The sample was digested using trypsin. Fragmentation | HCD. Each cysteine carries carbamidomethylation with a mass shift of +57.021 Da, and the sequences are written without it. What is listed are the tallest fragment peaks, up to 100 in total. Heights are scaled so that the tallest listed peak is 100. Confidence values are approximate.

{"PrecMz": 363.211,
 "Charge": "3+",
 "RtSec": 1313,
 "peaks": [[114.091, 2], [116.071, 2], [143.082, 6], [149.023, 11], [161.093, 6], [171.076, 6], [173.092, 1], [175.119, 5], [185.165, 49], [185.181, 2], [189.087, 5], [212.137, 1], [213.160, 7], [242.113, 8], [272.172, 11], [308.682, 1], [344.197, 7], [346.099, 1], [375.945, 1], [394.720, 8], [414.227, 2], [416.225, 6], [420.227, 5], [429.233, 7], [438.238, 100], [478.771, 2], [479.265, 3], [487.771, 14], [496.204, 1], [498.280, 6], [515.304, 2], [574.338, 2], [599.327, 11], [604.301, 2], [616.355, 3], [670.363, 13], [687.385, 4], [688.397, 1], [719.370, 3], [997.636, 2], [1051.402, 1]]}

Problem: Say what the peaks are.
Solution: 175.119 is y1 +R; 272.172 is y2 +P; 515.304 is y4 +SR; 616.355 is y5 +T; 308.682 is y5^2; 687.385 is y6 +A; 344.197 is y6^2; 394.720 is y7^2 +T; 438.238 is y8^2 +S; 487.771 is y9^2 +V; 213.160 is b2 +LV; 498.280 is y4-17; 599.327 is y5-17; 670.363 is y6-17; 429.233 is y8-18^2; 478.771 is y9-18^2; 479.265 is y9-17^2; 185.165 is a2; 161.093 is ST-28 internal; 171.076 is ST-18 internal; 173.092 is TA internal; 189.087 is ST internal; 416.225 is ATSR internal

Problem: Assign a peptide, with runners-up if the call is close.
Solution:
1. LVSTATSRPR [99%]

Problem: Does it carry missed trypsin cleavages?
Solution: Count: 0.

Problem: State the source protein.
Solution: Syndecan-3 (SDC3, O75056), residues 248 to 257.

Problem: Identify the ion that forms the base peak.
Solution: Peak m/z 438.238 -> y8^2: the last 8 residues (STATSRPR), charge 2+.

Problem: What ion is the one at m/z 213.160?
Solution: The peak at m/z 213.160 is the ion b2, which here means the first 2 residues (LV), charge 1+.